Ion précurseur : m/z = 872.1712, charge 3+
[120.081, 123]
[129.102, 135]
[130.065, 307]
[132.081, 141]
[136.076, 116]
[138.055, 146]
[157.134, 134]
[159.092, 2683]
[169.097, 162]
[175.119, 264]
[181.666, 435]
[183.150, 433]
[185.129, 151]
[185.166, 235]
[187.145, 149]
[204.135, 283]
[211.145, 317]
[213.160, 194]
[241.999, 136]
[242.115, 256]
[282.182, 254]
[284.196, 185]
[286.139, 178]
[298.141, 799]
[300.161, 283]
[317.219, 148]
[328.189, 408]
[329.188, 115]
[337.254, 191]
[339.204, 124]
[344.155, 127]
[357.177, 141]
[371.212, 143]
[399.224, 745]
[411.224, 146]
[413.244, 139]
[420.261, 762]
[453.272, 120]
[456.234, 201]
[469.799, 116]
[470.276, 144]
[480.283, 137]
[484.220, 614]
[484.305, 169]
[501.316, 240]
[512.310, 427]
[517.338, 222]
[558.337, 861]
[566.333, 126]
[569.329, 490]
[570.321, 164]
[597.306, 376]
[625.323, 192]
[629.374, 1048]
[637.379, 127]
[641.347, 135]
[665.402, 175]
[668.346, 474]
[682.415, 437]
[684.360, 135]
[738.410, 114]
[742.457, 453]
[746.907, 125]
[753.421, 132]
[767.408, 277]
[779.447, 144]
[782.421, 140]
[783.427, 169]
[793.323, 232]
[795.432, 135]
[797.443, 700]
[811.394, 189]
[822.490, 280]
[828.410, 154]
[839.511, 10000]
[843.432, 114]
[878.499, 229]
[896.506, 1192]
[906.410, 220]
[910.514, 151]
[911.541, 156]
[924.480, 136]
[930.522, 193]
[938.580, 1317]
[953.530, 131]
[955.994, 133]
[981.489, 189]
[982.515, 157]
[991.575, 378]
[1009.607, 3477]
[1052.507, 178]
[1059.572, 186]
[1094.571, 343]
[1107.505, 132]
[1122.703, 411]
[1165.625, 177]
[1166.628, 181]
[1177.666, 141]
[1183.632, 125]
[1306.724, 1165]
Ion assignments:
157.134  int. AL-CO
159.092  imm W
169.097  int. PA
175.119  y1
183.150  int. LP-CO
185.129  int. AL
185.166  a2
211.145  int. LP
213.160  b2
282.182  int. LPA
284.196  int. LGL
286.139  int. GLD
298.141  int. PAE
328.189  b3
339.204  int. PLAG
357.177  int. DALG
399.224  b4
411.224  int. LPAE
420.261  y9++
469.799  y10++
470.276  int. WLAV
484.220  int. PAEW
501.316  y5
512.310  b5
558.337  y6
569.329  b6
597.306  int. PAEWL
629.374  y7
668.346  int. PAEWLA
682.415  b7
742.457  y8
797.443  b8
822.490  y9-NH3
839.511  y9
878.499  b9-H2O
896.506  b9
938.580  y10
991.575  b10-H2O
1009.607  b10
1122.703  y12
1306.724  b13
Peptide call: VLDALGLDVLPAEWLAVPLAGGGIVR
Posterior probability: 0.99
Other possibilities: none
Modified residues: none
Elemental formula: C122H200N30O33
Calculated monoisotopic mass: 2613.4894 Da
Bonds covered: 18 of 25
Protein: Conserved protein (Rv0811c, I6X9V3)
Position in protein: 143-168
Measured neutral mass: 2613.492 Da
Order not shown by the fragments: V1-L2, P11-E13, L15-A16, G22-V25

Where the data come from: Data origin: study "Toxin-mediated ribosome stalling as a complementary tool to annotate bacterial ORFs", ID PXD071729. This sample is of Mycobacterium tuberculosis H37Rv origin. Protease for the digest: trypsin. Spectra were acquired on Orbitrap Eclipse.